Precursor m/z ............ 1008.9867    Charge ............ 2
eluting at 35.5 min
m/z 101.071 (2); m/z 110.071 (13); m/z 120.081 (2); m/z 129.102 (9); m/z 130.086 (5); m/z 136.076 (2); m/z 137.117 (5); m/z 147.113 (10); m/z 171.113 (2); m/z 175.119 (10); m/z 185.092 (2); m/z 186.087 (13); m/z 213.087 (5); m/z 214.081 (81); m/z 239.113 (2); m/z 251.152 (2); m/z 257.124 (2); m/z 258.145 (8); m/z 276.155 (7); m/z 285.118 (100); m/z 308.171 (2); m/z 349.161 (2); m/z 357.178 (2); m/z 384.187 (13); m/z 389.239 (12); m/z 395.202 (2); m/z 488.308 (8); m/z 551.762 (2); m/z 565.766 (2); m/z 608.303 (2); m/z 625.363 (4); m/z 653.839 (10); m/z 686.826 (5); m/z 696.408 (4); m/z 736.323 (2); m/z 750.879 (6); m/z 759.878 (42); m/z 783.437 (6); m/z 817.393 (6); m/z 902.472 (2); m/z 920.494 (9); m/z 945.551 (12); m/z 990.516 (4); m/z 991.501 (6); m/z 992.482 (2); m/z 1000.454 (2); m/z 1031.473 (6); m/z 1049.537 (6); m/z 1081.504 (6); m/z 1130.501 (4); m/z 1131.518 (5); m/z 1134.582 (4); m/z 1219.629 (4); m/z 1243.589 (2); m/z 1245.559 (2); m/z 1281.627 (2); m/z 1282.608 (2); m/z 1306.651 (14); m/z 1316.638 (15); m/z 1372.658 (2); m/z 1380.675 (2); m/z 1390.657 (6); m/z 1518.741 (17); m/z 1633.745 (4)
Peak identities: immonium H = 110.07, y1-H2O = 129.10, y1-NH3 = 130.09, y1 = 147.11, internal AV = 171.11, internal DP-CO = 185.09, a3 = 186.09, internal DP = 213.09, b3 = 214.08, a4 = 257.12, y2-H2O = 258.15, y2 = 276.16, b4 = 285.12, internal AHV = 308.17, internal AAVD = 357.18, b5 = 384.19, y3 = 389.24, internal SAHV = 395.20, y4 = 488.31, y5 = 625.36, y12++ = 653.84, y6 = 696.41, y14-H2O++ = 750.88, y14++ = 759.88, y7 = 783.44, y15++ = 817.39, y8-H2O = 902.47, y8 = 920.49, y9 = 1049.54, y11 = 1219.63, y14 = 1518.74
Proposed sequence: [Formyl]-GGAAVDPDSGLEHSAHVLEK (prob. 90%)
Modified residues: formylation on the N-terminus | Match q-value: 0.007 | Protein: Poly [ADP-ribose] polymerase 1 (PARP1, P09874) | Position in protein: 529-548 | Species: Homo sapiens | Measured neutral mass: 2015.959 Da | Order not shown by the fragments: G1-A3, P7-D8, G10-L11

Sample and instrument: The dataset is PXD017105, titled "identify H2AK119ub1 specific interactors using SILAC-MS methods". Species: Homo sapiens. The sample: strain: HEK293T; material: nuclear extract pull-down; extract: mononucleosome pull-down, in-gel digest; bait: H2AK119ub1 mononucleosome and unmodified H2A mononucleosome mixed. The peptides come from proteins digested with trypsin. Which instrument and fragmentation? Q Exactive and HCD.